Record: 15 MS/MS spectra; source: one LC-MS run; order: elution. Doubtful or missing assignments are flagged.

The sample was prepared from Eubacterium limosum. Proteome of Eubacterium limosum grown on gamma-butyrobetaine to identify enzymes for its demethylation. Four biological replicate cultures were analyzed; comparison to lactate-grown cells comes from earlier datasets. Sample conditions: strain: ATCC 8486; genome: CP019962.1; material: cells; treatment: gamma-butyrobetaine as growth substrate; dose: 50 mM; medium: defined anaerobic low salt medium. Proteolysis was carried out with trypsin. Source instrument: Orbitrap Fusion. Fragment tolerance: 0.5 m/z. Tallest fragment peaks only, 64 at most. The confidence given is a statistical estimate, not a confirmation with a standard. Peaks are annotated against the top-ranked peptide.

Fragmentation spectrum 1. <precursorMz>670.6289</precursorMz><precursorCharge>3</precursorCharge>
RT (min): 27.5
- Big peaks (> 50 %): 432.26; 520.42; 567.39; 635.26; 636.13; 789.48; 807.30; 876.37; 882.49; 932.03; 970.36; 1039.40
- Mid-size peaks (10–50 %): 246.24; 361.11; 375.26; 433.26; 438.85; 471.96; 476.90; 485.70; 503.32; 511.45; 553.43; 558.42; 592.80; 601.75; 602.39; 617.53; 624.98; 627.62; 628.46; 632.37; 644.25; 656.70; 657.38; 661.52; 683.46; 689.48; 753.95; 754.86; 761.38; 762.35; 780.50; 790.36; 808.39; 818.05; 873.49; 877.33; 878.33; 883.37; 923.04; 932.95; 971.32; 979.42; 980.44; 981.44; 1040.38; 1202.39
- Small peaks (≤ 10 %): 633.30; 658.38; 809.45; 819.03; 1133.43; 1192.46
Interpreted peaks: 246.24 -> y2 | 375.26 -> y3 | 432.26 -> y4 | 433.26 -> y4 isotope | 438.85 -> y8(2+) | 476.90 -> b8-18(2+) | 485.70 -> b8(2+) | 503.32 -> y5 | 520.42 -> y9(2+) | 558.42 -> b9-18(2+) | 567.39 -> b9(2+) | 592.80 -> y10-18(2+) | 601.75 -> y10(2+) | 624.98 -> b10(2+) | 632.37 -> y6 | 633.30 -> y6 isotope | 644.25 -> b6 | 683.46 -> y11(2+) | 689.48 -> b11(2+) | 753.95 -> b12(2+) | 761.38 -> y7 | 762.35 -> y7 isotope | 780.50 -> b13-18(2+) | 789.48 -> b13(2+) | 807.30 -> b7 | 808.39 -> b7 isotope | 818.05 -> b14(2+) | 873.49 -> b15-18(2+) | 876.37 -> y8 | 877.33 -> y8 isotope | 882.49 -> b15(2+) | 923.04 -> b16-18(2+) | 932.03 -> b16(2+) | 970.36 -> b8 | 971.32 -> b8 isotope | 1039.40 -> y9 | 1040.38 -> y9 isotope | 1133.43 -> b9 | 1202.39 -> y10
Proposed peptide: GDKDDLYYYDEEAGEVK selected as M+1 - high, 99%
Mods: none
Bond coverage: 11 of 16
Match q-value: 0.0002
Measured neutral mass: 2008.865 Da (M+1 peak)

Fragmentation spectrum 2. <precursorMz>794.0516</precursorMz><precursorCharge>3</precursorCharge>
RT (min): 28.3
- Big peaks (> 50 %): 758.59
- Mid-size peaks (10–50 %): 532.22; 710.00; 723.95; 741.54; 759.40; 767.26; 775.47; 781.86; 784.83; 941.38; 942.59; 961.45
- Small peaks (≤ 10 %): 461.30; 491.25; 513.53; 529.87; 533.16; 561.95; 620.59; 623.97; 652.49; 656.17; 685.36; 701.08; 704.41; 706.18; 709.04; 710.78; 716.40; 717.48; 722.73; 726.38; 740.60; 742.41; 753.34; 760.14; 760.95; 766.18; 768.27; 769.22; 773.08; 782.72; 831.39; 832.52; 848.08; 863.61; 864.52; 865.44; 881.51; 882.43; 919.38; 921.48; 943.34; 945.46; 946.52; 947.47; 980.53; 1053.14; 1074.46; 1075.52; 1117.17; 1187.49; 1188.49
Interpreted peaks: 491.25 -> y4 | 623.97 -> y11(2+) | 710.00 -> y13(2+) | 716.40 -> y6 | 832.52 -> b16(2+) | 945.46 -> y8 | 961.45 -> b9 | 1117.17 -> b21(2+)
Proposed peptide: ASDLKDAFIN(deam)GTSLNDPQSQEK selected as M+1 - low, 55%; ASDLKDAFINGTSLN(deam)DPQSQEK selected as M+1 - very low, 30%
Measured neutral mass: 2379.133 Da (M+1 peak)

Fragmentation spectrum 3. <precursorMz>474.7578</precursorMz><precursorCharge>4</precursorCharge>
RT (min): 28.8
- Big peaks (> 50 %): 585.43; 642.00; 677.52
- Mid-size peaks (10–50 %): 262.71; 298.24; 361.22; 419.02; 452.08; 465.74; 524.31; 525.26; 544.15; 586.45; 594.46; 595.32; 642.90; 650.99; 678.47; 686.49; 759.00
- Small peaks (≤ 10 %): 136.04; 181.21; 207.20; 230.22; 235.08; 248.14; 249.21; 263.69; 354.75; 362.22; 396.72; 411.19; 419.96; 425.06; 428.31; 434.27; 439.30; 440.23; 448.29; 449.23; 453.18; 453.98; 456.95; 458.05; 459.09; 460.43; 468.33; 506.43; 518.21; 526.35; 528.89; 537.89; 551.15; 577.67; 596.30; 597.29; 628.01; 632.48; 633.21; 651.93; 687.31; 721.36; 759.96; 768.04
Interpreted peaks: 136.04 -> Imm-Y | 248.14 -> y2 | 262.71 -> y4(2+) | 298.24 -> y5(2+) | 361.22 -> y3 | 362.22 -> y3 isotope | 524.31 -> y4 | 525.26 -> y4 isotope | 537.89 -> b10(2+) | 585.43 -> b11-18(2+) | 594.46 -> b11(2+) | 595.32 -> y5 | 596.30 -> y5 isotope | 642.00 -> b12-18(2+) | 650.99 -> b12(2+) | 677.52 -> b13-18(2+) | 686.49 -> b13(2+) | 759.00 -> b14-18(2+)
Proposed peptide: EDVSVQHHAALIAYLTK selected as M+1 - high, 99%
Mods: none
Bond coverage: 6 of 16
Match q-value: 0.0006
Measured neutral mass: 1895.002 Da (M+1 peak)

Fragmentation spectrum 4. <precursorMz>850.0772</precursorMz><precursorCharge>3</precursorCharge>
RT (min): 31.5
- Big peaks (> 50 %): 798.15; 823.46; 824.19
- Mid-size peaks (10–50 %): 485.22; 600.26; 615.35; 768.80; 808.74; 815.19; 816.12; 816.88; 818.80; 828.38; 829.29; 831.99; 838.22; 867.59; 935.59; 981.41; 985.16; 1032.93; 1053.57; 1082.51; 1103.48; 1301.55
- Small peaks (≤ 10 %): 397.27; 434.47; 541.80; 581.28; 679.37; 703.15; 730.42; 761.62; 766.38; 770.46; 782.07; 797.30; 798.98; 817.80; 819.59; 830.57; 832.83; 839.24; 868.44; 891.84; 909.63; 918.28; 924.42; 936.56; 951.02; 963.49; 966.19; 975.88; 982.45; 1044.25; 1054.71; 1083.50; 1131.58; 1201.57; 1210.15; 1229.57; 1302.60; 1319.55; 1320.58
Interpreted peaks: 485.22 -> y5 | 541.80 -> y12(2+) | 600.26 -> y6 | 615.35 -> y13(2+) | 679.37 -> b6 | 766.38 -> b7 | 768.80 -> y23(3+) | 770.46 -> y8 | 782.07 -> y16(2+) | 891.84 -> y18(2+) | 924.42 -> y10 | 935.59 -> y19(2+) | 963.49 -> y11-18 | 981.41 -> y11 | 982.45 -> y11 isotope | 985.16 -> y20(2+) | 1032.93 -> b20(2+) | 1053.57 -> y21(2+) | 1082.51 -> y12 | 1083.50 -> y12 isotope | 1103.48 -> y22(2+) | 1131.58 -> b10-18 | 1210.15 -> y24(2+) | 1229.57 -> y13 | 1319.55 -> b12
Proposed peptide: EDVVHVSYGYGLFTGGPGLN(deam)GGSHK - high, 98%
Mods: deamidation on N20
Precursor mass error: +2.6 ppm
Bond coverage: 15 of 24
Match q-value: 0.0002
Measured neutral mass: 2547.210 Da

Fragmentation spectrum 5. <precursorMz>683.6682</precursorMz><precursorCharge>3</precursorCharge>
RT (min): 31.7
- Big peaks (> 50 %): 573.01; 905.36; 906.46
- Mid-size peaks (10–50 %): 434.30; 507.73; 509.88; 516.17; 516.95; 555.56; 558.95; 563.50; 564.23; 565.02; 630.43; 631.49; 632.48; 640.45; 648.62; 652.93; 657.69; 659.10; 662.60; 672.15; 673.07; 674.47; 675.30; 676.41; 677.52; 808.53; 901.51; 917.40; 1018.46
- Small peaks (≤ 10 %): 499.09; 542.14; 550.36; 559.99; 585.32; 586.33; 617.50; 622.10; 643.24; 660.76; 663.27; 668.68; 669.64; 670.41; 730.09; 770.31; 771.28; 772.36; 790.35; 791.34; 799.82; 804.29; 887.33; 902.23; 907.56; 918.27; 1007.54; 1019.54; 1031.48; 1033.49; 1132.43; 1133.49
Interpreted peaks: 434.30 -> y3 | 509.88 -> y8(2+) | 516.17 -> b10(2+) | 573.01 -> b11(2+) | 585.32 -> b6 | 630.43 -> b12(2+) | 640.45 -> y10(2+) | 770.31 -> b8 | 790.35 -> y6 | 808.53 -> b15(2+) | 887.33 -> y7-18 | 901.51 -> b16(2+) | 905.36 -> y7 | 906.46 -> y7 isotope | 917.40 -> b9 | 918.27 -> b9 isotope | 1018.46 -> y8 | 1019.54 -> y8 isotope | 1031.48 -> b10 | 1132.43 -> y9
Proposed peptide: AGHYGVGQFNIN(deam)NLEWTK - medium, 80%; AGHYGVGQFNINN(deam)LEWTK - very low, 20%
Measured neutral mass: 2047.983 Da

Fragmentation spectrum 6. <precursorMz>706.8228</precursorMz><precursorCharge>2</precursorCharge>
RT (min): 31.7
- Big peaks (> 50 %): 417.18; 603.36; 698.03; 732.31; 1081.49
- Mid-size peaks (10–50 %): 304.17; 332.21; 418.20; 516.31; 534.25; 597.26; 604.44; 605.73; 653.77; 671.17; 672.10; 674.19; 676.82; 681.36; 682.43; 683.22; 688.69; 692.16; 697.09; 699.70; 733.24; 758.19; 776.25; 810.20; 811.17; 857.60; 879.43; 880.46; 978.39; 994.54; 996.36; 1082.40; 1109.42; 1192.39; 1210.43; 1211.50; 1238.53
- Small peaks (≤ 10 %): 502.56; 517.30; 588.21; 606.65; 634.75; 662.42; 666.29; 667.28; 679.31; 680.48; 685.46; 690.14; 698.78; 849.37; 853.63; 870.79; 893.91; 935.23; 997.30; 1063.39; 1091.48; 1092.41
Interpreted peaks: 304.17 -> y2 or a3 | 332.21 -> b3 | 417.18 -> y3 | 418.20 -> y3 isotope | 516.31 -> y4 | 517.30 -> y4 isotope | 534.25 -> b5 | 603.36 -> y5 | 604.44 -> y5 isotope | 605.73 -> y10(2+) | 681.36 -> b6 | 682.43 -> b6 isotope | 698.03 -> p-18(2+) | 732.31 -> y6 | 733.24 -> y6 isotope | 810.20 -> b7 | 811.17 -> b7 isotope | 879.43 -> y7 | 880.46 -> y7 isotope | 978.39 -> b9-18 | 994.54 -> y8 | 996.36 -> b9 | 997.30 -> b9 isotope | 1063.39 -> y9-18 | 1081.49 -> y9 | 1082.40 -> y9 isotope | 1091.48 -> b10-18 | 1109.42 -> b10 | 1210.43 -> y10 | 1211.50 -> y10 isotope | 1238.53 -> b11
Proposed peptide: AMQ(deam)SDFESVLER - high, 99%
Mods: deamidation on Q3
Precursor mass error: +1.5 ppm
Bond coverage: 10 of 11
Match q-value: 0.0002
Measured neutral mass: 1411.631 Da

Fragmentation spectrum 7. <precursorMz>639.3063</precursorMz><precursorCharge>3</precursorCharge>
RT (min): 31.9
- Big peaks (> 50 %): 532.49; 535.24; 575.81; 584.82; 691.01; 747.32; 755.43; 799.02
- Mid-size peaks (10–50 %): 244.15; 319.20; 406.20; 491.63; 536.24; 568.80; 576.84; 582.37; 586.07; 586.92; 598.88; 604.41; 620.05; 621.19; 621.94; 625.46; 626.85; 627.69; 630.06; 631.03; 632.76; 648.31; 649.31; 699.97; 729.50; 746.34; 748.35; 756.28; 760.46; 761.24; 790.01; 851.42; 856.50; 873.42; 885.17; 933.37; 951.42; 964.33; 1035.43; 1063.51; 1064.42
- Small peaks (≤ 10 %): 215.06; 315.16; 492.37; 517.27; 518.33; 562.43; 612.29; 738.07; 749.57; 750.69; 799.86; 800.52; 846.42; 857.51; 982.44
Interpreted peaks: 319.20 -> y3 | 406.20 -> y4 | 491.63 -> b9(2+) | 517.27 -> y5-18 | 535.24 -> y5 | 536.24 -> y5 isotope | 575.81 -> b11-18(2+) | 584.82 -> b11(2+) | 625.46 -> b12-18(2+) | 648.31 -> y6 | 649.31 -> y6 isotope | 691.01 -> b13(2+) | 746.34 -> b14-18(2+) | 747.32 -> y7 | 748.35 -> y7 isotope | 755.43 -> b14(2+) | 790.01 -> b15-18(2+) | 799.02 -> b15(2+) | 846.42 -> y8 | 851.42 -> b8 | 856.50 -> b16(2+) | 885.17 -> b17(2+) | 933.37 -> y9 | 982.44 -> b9 | 1064.42 -> y10
Proposed peptide: AHPN(deam)GEMIMSVVIESDGK selected as M+1 - fairly high, 90%
Mods: deamidation on N4
Bond coverage: 10 of 17
Measured neutral mass: 1914.897 Da (M+1 peak)

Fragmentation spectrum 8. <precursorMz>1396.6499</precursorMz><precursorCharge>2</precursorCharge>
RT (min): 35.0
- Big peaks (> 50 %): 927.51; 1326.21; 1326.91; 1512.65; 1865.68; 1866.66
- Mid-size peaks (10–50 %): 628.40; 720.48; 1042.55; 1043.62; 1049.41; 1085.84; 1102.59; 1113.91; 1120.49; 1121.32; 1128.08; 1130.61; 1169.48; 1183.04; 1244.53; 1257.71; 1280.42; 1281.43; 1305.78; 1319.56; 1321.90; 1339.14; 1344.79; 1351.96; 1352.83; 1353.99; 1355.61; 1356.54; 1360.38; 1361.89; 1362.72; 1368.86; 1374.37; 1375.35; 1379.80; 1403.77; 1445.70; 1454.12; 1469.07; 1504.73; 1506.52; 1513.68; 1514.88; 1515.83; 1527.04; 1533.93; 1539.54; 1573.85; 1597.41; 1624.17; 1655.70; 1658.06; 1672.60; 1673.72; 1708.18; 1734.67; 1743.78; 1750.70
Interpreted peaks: 628.40 -> y6 | 927.51 -> y10 | 1042.55 -> y11 | 1043.62 -> y11 isotope | 1049.41 -> b8 | 1120.49 -> b9 | 1121.32 -> b9 isotope | 1244.53 -> b23(2+) | 1257.71 -> y24(2+) | 1280.42 -> b10 | 1281.43 -> b10 isotope | 1339.14 -> y25(2+) | 1512.65 -> y16 | 1513.68 -> y16 isotope | 1655.70 -> y17-17 | 1672.60 -> y17 | 1673.72 -> y17 isotope | 1743.78 -> y18 | 1750.70 -> b15 | 1865.68 -> b16 | 1866.66 -> b16 isotope
Proposed peptide: DYHFIELMAC(cam)PGGC(cam)VN(deam)GGGQPIISAK - fairly high, 90%
Mods: carbamidomethylation on C10, carbamidomethylation on C14 and deamidation on N16
Precursor mass error: +3.0 ppm
Bond coverage: 9 of 25
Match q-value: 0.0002
Measured neutral mass: 2791.285 Da

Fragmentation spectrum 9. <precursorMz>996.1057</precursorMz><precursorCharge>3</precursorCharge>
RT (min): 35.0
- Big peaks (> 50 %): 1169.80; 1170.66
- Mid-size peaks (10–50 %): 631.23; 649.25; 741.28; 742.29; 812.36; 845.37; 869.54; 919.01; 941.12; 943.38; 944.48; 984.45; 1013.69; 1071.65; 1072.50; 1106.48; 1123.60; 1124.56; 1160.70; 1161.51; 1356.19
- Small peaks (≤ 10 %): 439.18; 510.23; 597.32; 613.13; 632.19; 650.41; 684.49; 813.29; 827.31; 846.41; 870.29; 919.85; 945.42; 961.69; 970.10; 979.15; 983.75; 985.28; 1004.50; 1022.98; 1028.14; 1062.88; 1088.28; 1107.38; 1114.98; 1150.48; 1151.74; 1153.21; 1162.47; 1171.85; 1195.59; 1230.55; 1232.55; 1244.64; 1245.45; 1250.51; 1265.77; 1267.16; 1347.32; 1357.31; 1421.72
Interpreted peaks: 439.18 -> y3 | 510.23 -> y4 | 597.32 -> y5 | 631.23 -> b6-18 | 649.25 -> b6 | 650.41 -> b6 isotope | 741.28 -> y7 | 812.36 -> y8 | 813.29 -> y8 isotope | 827.31 -> b8-18 | 845.37 -> b8 | 846.41 -> b8 isotope | 869.54 -> y16(2+) | 919.01 -> y17(2+) | 941.12 -> b18(2+) | 943.38 -> y9 | 944.48 -> y9 isotope | 1013.69 -> b19-18(2+) | 1028.14 -> y19(2+) | 1062.88 -> y20-17(2+) or y20-18(2+) | 1071.65 -> y20(2+) | 1106.48 -> y10 | 1107.38 -> y10 isotope | 1123.60 -> b21(2+) | 1150.48 -> b11 | 1160.70 -> y22-18(2+) | 1169.80 -> y22(2+) | 1195.59 -> b23(2+) | 1232.55 -> b12-17 | 1265.77 -> b25-18(2+) | 1356.19 -> b26(2+)
Proposed peptide: FEGN(deam)SIPVSAFVDNEDGTYMAGSSAYEK - medium, 80%
Measured neutral mass: 2985.295 Da

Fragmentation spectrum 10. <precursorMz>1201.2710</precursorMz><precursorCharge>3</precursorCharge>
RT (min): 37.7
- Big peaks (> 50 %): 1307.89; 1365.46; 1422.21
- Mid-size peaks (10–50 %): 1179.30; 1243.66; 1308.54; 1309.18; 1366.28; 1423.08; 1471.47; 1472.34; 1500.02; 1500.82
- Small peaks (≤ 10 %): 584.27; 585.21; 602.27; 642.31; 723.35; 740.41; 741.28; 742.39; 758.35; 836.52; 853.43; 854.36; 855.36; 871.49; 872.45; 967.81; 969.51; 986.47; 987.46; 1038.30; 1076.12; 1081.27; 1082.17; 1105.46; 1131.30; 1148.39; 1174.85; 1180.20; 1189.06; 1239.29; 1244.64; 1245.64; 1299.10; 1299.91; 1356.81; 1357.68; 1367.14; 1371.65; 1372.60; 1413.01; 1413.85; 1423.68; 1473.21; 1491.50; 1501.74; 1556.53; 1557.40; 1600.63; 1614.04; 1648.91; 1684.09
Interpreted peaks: 584.27 -> b6-18 | 585.21 -> b6-17 | 602.27 -> b6 | 642.31 -> b7-17 | 740.41 -> b8-18 | 741.28 -> b8-17 | 742.39 -> b8-17 isotope | 758.35 -> b8 | 853.43 -> b9-18 | 854.36 -> b9-17 | 855.36 -> b9-17 isotope | 871.49 -> b9 | 872.45 -> b9 isotope | 969.51 -> b10-17 | 986.47 -> b10 | 987.46 -> b10 isotope | 1081.27 -> y20(2+) | 1179.30 -> b22(2+) | 1243.66 -> y12 | 1244.64 -> y12 isotope | 1307.89 -> y24(2+) | 1365.46 -> y25(2+) | 1422.21 -> y26(2+) | 1471.47 -> y27(2+) | 1500.02 -> y28(2+) | 1556.53 -> y29(2+) | 1684.09 -> b32(2+)
Proposed peptide: ASESNLGVIDPEQVNIMLHGHDPNLAEMIAVASK selected as M+2 - medium, 80%
Measured neutral mass: 3600.791 Da (M+2 peak)

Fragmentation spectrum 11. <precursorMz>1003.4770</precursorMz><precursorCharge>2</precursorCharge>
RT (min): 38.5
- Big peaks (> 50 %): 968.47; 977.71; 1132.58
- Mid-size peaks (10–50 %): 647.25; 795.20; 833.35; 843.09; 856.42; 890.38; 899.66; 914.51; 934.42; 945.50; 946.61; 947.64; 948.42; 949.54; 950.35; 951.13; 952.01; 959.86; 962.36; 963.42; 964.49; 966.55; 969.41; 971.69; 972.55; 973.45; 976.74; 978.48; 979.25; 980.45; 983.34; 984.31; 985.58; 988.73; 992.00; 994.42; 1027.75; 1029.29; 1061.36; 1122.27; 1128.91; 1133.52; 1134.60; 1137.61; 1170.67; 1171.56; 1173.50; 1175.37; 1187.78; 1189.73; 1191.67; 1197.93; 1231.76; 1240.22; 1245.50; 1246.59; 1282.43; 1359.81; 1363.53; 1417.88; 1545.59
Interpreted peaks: 647.25 -> y5 | 833.35 -> y6 | 856.42 -> b9-18 | 945.50 -> b10 | 948.42 -> y7 | 994.42 -> p-18(2+) | 1061.36 -> y8 | 1132.58 -> y9 | 1133.52 -> y9 isotope | 1173.50 -> b12 | 1245.50 -> y10 | 1246.59 -> y10 isotope | 1545.59 -> b14
Proposed peptide: M(ox)AVGESGLIALDWWN(deam)GNR - medium, 70%; M(ox)AVGESGLIALDWWNGN(deam)R - very low, 15%
Measured neutral mass: 2004.939 Da

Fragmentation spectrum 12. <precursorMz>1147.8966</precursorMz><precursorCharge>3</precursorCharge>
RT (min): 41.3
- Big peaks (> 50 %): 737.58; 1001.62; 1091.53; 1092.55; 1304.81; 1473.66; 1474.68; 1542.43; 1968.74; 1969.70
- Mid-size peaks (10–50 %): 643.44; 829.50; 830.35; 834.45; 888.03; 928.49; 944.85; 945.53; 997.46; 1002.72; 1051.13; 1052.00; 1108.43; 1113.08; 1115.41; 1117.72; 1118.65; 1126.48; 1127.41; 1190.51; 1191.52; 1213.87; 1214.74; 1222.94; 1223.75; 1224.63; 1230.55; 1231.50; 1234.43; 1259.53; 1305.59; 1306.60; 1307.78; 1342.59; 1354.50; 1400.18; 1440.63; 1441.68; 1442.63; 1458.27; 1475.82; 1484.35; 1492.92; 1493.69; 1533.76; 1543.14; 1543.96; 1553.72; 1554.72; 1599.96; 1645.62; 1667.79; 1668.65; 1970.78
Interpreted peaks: 643.44 -> y6 | 737.58 -> y13(2+) | 829.50 -> y7 | 834.45 -> b7 | 888.03 -> y16(2+) | 928.49 -> y8 | 944.85 -> y17(2+) | 997.46 -> b8 | 1001.62 -> y18(2+) | 1051.13 -> y19(2+) | 1091.53 -> y9 | 1092.55 -> y9 isotope | 1108.43 -> b9-18 | 1115.41 -> y20(2+) | 1117.72 -> b20-18(2+) | 1126.48 -> b9 or b20(2+) | 1190.51 -> y10 | 1191.52 -> y10 isotope | 1222.94 -> y22(2+) | 1304.81 -> y23(2+) | 1354.50 -> y24(2+) | 1400.18 -> b24(2+) | 1440.63 -> b12 | 1441.68 -> b12 isotope | 1473.66 -> y13 | 1474.68 -> y13 isotope | 1492.92 -> b26(2+) | 1542.43 -> b27(2+) | 1553.72 -> b13 | 1554.72 -> b13 isotope | 1599.96 -> b28(2+) | 1667.79 -> b14 | 1668.65 -> b14 isotope | 1968.74 -> b17 | 1969.70 -> b17 isotope
Proposed peptide: YISELEVYESQVLNN(deam)GEPSVVYVWNAVDPK - fairly high, 90%
Mods: deamidation on N15
Precursor mass error: +0.5 ppm
Bond coverage: 17 of 29
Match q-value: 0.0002
Measured neutral mass: 3440.668 Da

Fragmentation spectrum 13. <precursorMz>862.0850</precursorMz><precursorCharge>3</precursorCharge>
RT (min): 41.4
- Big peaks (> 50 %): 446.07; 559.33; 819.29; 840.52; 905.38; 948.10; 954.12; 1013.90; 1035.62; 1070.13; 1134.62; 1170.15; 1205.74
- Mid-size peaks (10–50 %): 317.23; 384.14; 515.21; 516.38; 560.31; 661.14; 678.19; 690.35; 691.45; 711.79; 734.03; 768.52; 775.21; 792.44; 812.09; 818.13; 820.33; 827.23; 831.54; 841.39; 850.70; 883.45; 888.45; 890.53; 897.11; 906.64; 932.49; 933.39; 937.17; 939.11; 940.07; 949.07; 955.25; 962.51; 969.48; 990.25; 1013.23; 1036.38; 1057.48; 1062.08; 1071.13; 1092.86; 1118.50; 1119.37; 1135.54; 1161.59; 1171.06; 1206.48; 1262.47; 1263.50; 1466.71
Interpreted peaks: 317.23 -> y3 | 384.14 -> b4-18 | 446.07 -> y4 | 515.21 -> b5 | 516.38 -> b5 isotope | 559.33 -> y5 | 560.31 -> y5 isotope | 678.19 -> b6 | 690.35 -> y6 | 691.45 -> y6 isotope | 734.03 -> b14(2+) | 768.52 -> b15-18(2+) | 792.44 -> b7 | 812.09 -> y15(2+) | 818.13 -> b16-18(2+) | 819.29 -> y7 | 820.33 -> y7 isotope | 827.23 -> b16(2+) | 831.54 -> y16-18(2+) | 840.52 -> y16(2+) | 883.45 -> b17(2+) | 897.11 -> y17(2+) | 905.38 -> b8 | 932.49 -> y8 | 933.39 -> y8 isotope | 939.11 -> b18-18(2+) | 948.10 -> b18(2+) | 954.12 -> y18(2+) | 962.51 -> b9 | 1013.90 -> b19(2+) | 1035.62 -> y19(2+) | 1070.13 -> b20(2+) | 1118.50 -> y10 | 1134.62 -> b21(2+) | 1170.15 -> b22(2+) | 1205.74 -> b23(2+) | 1262.47 -> b12 | 1263.50 -> b12 isotope | 1466.71 -> b14
Proposed peptide: NESAIYNLGN(deam)GQGFSVLEMIEAAR - low, 55%; NESAIYNLGNGQ(deam)GFSVLEMIEAAR - very low, 35%
Measured neutral mass: 2583.233 Da

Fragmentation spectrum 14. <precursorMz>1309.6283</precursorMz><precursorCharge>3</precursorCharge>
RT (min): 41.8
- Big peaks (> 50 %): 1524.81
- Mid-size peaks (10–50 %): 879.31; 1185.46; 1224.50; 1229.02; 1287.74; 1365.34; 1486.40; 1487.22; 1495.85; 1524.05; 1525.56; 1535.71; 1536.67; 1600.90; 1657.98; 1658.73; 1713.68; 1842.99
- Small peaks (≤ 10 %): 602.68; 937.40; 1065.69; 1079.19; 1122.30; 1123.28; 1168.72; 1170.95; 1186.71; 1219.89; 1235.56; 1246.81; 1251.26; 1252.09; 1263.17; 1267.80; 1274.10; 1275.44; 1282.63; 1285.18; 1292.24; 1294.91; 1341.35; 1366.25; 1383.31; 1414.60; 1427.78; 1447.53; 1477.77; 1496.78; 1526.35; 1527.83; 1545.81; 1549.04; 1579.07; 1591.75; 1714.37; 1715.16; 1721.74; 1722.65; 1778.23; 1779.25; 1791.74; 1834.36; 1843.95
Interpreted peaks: 879.31 -> y17(2+) | 937.40 -> b8-18 | 1065.69 -> y20(2+) | 1122.30 -> y21(2+) | 1185.46 -> y12-18 | 1186.71 -> y22(2+) | 1229.02 -> y33(3+) | 1251.26 -> y23(2+) | 1365.34 -> y25(2+) | 1427.78 -> y14-17 | 1486.40 -> y27(2+) | 1535.71 -> y28(2+) | 1536.67 -> b13-18 | 1657.98 -> y30(2+) | 1721.74 -> y31(2+) | 1842.99 -> y33(2+)
Proposed peptide: IQEIQDEVNQDIEELNEELEALQKEDGEAVADAAK selected as M+1 - fairly high, 90%
Mods: none
Bond coverage: 11 of 34
Measured neutral mass: 3925.863 Da (M+1 peak)

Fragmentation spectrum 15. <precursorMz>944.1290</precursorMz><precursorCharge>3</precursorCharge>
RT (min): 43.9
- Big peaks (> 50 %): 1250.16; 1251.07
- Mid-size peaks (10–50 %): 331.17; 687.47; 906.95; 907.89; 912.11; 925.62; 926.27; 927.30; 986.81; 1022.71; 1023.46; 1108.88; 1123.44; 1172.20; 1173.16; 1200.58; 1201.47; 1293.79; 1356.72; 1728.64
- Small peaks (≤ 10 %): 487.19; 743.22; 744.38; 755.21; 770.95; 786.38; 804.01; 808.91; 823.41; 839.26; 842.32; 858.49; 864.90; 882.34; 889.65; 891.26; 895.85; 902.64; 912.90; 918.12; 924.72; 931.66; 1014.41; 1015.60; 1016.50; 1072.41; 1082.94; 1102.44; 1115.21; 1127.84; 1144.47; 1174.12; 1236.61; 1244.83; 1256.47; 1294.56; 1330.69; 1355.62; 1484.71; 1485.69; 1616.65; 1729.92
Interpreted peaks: 331.17 -> y3 | 487.19 -> y5 | 687.47 -> y7 | 786.38 -> y8 | 864.90 -> b15(2+) | 1014.41 -> b9 | 1022.71 -> b18(2+) | 1072.41 -> b19(2+) | 1123.44 -> y21(2+) | 1172.20 -> b21(2+) | 1200.58 -> b22(2+) | 1244.83 -> y23(2+) | 1250.16 -> b23(2+) | 1256.47 -> b11 | 1293.79 -> b24(2+) | 1355.62 -> b12 | 1484.71 -> b13 | 1485.69 -> b13 isotope | 1728.64 -> b15
Proposed peptide: ELVLEGEDEEIVEMIDEAVEAGVSPK selected as M+1 - high, 99%
Mods: none
Bond coverage: 13 of 25
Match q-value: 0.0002
Measured neutral mass: 2829.365 Da (M+1 peak)